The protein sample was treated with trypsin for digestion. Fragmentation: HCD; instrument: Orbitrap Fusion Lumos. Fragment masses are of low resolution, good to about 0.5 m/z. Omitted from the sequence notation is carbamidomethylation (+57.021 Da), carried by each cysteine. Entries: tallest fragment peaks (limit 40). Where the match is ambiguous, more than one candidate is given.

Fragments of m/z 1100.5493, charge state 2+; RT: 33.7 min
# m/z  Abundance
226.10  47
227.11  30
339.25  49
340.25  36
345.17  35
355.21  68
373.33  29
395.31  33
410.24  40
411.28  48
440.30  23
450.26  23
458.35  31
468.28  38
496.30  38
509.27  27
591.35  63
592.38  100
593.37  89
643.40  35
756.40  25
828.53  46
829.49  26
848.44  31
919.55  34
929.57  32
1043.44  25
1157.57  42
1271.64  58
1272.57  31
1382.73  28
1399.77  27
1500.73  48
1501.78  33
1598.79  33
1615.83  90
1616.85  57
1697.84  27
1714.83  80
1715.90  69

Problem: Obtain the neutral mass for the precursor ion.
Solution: Subtract 1.00728 from the m/z and multiply the result by 2: 2199.084 Da.

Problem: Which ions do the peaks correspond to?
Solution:
355.21 b4-H2O
373.33 b4
395.31 y3
458.35 a5
468.28 b5-H2O
496.30 y4
643.40 y5
828.53 y7
829.49 y7+i
929.57 y8 or b9
1043.44 y9
1157.57 y10
1271.64 y11
1272.57 y11+i
1382.73 y12-NH3
1399.77 y12
1500.73 y13
1501.78 y13+i
1615.83 y14
1616.85 y14+i
1697.84 y15-NH3
1714.83 y15
1715.90 y15+i

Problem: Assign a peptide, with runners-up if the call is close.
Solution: LGTTIVDTQNNNTGQFTFTK (99%)

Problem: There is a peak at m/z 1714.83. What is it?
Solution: The m/z 1714.83 peak is y15, meaning the last 15 residues (VDTQNNNTGQFTFTK), charge 1+.